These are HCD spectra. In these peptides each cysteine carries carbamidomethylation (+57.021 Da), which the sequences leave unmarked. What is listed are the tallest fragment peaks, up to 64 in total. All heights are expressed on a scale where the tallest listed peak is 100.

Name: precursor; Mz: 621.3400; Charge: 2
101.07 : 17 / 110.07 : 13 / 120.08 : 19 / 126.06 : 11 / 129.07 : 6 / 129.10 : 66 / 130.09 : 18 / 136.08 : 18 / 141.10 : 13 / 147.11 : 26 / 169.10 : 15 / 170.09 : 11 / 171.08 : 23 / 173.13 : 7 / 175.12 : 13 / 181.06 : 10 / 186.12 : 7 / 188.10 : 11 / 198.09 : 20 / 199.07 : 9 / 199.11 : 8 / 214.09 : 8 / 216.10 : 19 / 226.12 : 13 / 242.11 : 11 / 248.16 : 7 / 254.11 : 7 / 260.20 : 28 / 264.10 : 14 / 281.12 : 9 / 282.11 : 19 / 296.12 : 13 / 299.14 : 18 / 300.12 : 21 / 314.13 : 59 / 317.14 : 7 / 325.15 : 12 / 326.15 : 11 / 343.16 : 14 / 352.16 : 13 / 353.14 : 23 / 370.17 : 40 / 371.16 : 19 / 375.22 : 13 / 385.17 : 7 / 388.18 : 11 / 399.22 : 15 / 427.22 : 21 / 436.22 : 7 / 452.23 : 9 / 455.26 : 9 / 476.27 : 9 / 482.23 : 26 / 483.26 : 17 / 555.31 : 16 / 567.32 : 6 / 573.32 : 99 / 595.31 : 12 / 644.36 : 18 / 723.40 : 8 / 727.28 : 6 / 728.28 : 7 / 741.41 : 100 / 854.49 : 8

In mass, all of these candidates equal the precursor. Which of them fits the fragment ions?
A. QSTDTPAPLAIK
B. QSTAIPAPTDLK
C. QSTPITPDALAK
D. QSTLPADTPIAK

B, sequence QSTAIPAPTDLK. The matched b and y ions number 4 for A, 11 for B, 3 for C and 4 for D.

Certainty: 99%
Assigned peaks: 101.07: a1 | 129.10: y1-H2O | 130.09: y1-NH3 | 141.10: PA-CO internal | 147.11: y1 | 169.10: PA internal | 188.10: a2 | 198.09: b2-H2O | 199.07: b2-NH3 | 199.11: PT internal | 216.10: b2 | 260.20: y2 | 296.12: PTD-H2O internal | 299.14: b3-H2O | 300.12: b3-NH3 | 314.13: PTD internal | 317.14: b3 | 370.17: b4-H2O | 371.16: b4-NH3 | 375.22: y3 | 385.17: APTD internal | 388.18: b4 | 427.22: PTDL internal | 476.27: y4 | 482.23: PAPTD internal | 483.26: b5-H2O | 555.31: y5-H2O | 573.32: y5 | 595.31: PAPTDL internal | 644.36: y6 | 723.40: y7-H2O | 741.41: y7 | 854.49: y8